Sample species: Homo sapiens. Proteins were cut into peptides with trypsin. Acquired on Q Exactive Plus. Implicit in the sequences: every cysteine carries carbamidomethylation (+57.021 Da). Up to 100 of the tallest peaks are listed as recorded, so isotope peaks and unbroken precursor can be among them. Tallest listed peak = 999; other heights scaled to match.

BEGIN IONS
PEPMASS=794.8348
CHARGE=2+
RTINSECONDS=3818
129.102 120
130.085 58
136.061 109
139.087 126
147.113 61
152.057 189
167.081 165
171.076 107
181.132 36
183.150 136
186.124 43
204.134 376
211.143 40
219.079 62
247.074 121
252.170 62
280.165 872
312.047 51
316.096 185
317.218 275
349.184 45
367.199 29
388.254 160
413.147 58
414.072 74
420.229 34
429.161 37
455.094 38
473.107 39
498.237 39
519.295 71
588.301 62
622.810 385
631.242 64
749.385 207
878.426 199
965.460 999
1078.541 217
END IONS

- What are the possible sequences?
  DMS(+79.97)PLSETEMALGK, 0.99

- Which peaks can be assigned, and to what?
  129.10 -> y1-18; 130.09 -> y1-17; 147.11 -> y1; 183.15 -> PL-28 internal; 186.12 -> y2-18; 204.13 -> y2; 211.14 -> PL internal; 219.08 -> a2; 247.07 -> b2; 316.10 -> b3-98; 317.22 -> y3; 388.25 -> y4; 413.15 -> b4-98; 414.07 -> b3; 519.30 -> y5; 588.30 -> y11^2+; 622.81 -> y12-98^2+; 749.39 -> y7; 878.43 -> y8; 965.46 -> y9; 1078.54 -> y10